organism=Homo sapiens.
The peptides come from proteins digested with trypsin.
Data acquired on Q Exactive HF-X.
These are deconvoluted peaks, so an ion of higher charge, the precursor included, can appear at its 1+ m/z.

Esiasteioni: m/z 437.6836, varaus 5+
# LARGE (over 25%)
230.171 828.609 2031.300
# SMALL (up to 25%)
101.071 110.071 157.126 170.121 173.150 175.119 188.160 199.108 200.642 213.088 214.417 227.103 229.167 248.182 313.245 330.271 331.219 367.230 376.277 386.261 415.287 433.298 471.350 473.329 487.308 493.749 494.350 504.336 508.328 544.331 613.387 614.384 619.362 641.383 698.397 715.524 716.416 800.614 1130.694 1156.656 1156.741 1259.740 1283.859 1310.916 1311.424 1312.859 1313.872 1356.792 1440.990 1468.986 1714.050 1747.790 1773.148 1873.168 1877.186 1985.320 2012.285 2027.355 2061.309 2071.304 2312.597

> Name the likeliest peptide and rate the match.
IK(+229.16)K(+229.16)PEGK(+229.16)PDQK(+229.16), probability 99%

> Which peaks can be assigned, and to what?
101.071 Q immonium, 230.171 cleaved tag, 376.277 y1, 471.350 b2, 487.308 y2-NH3, 504.336 y2, 544.331 int. EGK(+229.16), 619.362 y3, 641.383 int. K(+229.16)PEG, 716.416 y4, 800.614 a3, 828.609 b3, 1130.694 y6, 1259.740 y7, 1356.792 y8, 1440.990 a7, 1468.986 b7, 1714.050 y9, 2071.304 y10

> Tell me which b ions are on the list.
b2, b3 and b7.